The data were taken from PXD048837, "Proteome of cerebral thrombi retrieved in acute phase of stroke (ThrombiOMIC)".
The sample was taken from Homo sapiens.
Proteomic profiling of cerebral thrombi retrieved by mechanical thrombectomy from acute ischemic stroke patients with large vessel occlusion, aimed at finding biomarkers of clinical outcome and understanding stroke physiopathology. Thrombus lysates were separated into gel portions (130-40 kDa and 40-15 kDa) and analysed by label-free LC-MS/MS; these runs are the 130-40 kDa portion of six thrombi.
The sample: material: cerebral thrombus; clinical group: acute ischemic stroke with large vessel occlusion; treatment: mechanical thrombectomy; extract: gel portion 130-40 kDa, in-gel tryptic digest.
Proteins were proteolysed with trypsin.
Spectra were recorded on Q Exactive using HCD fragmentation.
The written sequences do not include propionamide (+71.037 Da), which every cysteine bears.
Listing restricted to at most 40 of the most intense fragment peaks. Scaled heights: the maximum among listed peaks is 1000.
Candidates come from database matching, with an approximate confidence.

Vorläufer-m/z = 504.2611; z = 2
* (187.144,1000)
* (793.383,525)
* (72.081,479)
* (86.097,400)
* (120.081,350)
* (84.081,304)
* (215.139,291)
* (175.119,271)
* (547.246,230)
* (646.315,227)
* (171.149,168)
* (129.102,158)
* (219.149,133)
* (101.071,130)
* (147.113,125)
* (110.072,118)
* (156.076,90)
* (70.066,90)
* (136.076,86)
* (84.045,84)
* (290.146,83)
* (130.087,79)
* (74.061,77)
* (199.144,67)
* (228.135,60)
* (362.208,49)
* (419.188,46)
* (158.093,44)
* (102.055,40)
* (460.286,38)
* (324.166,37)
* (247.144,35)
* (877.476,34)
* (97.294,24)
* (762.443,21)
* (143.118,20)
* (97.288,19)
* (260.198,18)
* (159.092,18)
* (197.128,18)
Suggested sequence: TLFVQEDR, 99%
PTMs: none | Matched intensity: 75% | Backbone bonds with an ion: 6 of 7 | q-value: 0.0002 | Organism: Homo sapiens | Observed mass: 1006.508 Da | Residues the ladder does not order: T1-L2
Assigned peaks: 72.08 V immonium | 74.06 a1 | 84.05 E-H2O immonium | 86.10 L/I immonium | 101.07 Q immonium | 102.06 E immonium | 120.08 F immonium | 158.09 y1-NH3 | 175.12 y1 | 187.14 a2 | 197.13 b2-H2O | 215.14 b2 | 219.15 FV-CO internal | 228.14 VQ internal | 247.14 FV internal | 290.15 y2 | 362.21 b3 | 419.19 y3 | 547.25 y4 | 646.32 y5 | 793.38 y6